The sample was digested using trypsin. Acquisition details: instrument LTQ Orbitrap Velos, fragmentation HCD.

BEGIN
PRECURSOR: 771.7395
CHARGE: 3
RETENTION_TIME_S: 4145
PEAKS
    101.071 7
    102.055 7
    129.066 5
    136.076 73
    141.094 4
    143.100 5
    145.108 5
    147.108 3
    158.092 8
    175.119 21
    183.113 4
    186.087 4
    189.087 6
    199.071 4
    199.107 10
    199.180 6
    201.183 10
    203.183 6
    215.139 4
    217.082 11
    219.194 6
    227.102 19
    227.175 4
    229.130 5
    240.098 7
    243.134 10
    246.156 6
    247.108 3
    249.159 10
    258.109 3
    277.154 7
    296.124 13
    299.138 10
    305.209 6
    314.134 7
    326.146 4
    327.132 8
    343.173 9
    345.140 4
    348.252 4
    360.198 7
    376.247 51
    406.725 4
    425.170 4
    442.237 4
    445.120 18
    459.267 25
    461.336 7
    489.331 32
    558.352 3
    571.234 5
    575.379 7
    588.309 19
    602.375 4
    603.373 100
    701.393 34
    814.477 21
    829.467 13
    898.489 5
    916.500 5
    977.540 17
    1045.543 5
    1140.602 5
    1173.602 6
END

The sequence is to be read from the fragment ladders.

The precursor appears at m/z 771.7395 with charge 3+; its neutral mass is 2312.197 Da.

In the y series, reading runs from the C-terminus and begins at water plus a proton (19.018):
y1 175.119: +156.101 = R
y2 246.156: +71.037 = A
y3 360.198: +114.042 = N
y4 459.267: +99.069 = V
y5 588.309: +129.042 = E
y6 701.393: +113.084 = L/I
y7 814.477: +113.084 = L/I
y8 977.540: +163.063 = Y
y9 1140.602: +163.062 = Y
Interval from the last y ion to the full peptide (MH+): 1172.60 = unidentified residues

The b-ion series, read from the N-terminus, with a start of 1.007 (one proton):
b1 376.247: +375.240 = A with the terminal +304.21
b2 489.331: +113.084 = L/I
b3 603.373: +114.042 = N
b5 829.467: +226.094 = maybe E + P; order not shown
b6 916.500: +87.033 = S
b7 1045.543: +129.043 = E
b8 1173.602: +128.059 = Q

The steps fix [+304.2054]-ALN<226.094>SEQYYLLEVNAR, where a mass stands for residues that they leave open. Mass does not tell L from I, so L stands for either.

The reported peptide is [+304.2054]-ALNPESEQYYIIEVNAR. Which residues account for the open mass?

226.094: PE, 226.095 by calculation
Peptide mass: 2312.196 Da (calculated).

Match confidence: very strong, 99%
Peak assignments: 603.373 [b3] | 136.076 [imm Y] | 376.247 [b1] | 701.393 [y6] | 489.331 [b2] | 459.267 [y4] | 175.119 [y1] | 814.477 [y7] | 588.309 [y5] | 227.102 [internal PE] | 977.540 [y8] | 829.467 [b5] | 296.124 [internal PES-H2O] | 217.082 [internal ES] | 199.107 [internal PE-CO] | 243.134 [internal IE] | 249.159 [internal YI-CO] | 299.138 [internal YY-CO] | 343.173 [y3-NH3] | 158.092 [y1-NH3] | 327.132 [internal YY] | 314.134 [internal PES] | 101.071 [imm Q] | 102.055 [imm E] | 461.336 [a2] | 277.154 [internal YI] | 240.098 [internal EQ-H2O] | 575.379 [a3] | 360.198 [y3] | 199.180 [internal II-CO] | 189.087 [internal ES-CO] | 305.209 [intact tag] | 246.156 [y2] | 1173.602 [b8] | 898.489 [b6-H2O] | 571.234 [internal PESEQ] | 1045.543 [b7] | 1140.602 [y9] | 229.130 [y2-NH3] | 916.500 [b6] | 345.140 [internal SEQ] | 199.071 [internal ES-H2O] | 186.087 [internal NA] | 442.237 [y4-NH3] | 227.175 [internal II] | 215.139 [internal IE-CO] | 348.252 [a1] | 258.109 [internal EQ]